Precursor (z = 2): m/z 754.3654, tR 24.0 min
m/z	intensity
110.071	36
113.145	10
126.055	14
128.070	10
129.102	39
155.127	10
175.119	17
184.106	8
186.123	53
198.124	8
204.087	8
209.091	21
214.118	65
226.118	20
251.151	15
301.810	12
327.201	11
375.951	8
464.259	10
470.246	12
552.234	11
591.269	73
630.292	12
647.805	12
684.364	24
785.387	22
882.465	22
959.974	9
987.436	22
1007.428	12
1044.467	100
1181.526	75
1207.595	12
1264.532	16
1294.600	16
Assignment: NVIHGSDSVESAHR (firm)
Monoisotopic mass: 1506.7175 Da
Precursor mass error: -0.8 ppm
Share of listed intensity explained: 66%
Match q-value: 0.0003
Residues the ladder does not order: N1-V2, S6-D7, S8-E10, S11-H13
Ions assigned:
* 1044.47 = y10
* 1181.53 = y11
* 591.27 = y11 2+
* 214.12 = b2
* 186.12 = a2
* 110.07 = H immonium
* 987.44 = y9
* 785.39 = y7
* 175.12 = y1
* 1294.60 = y12
* 251.15 = IH internal
* 470.25 = y4
* 647.81 = y12 2+
* 327.20 = b3
* 464.26 = b4

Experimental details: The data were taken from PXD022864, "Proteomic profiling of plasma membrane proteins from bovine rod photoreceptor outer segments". Species in the dataset: Bos taurus and Mus musculus. Conditions of this sample: material: retina serial section; section number: 3. The proteins underwent trypsin digestion. Precursors were fragmented using HCD; instrument: Q Exactive HF.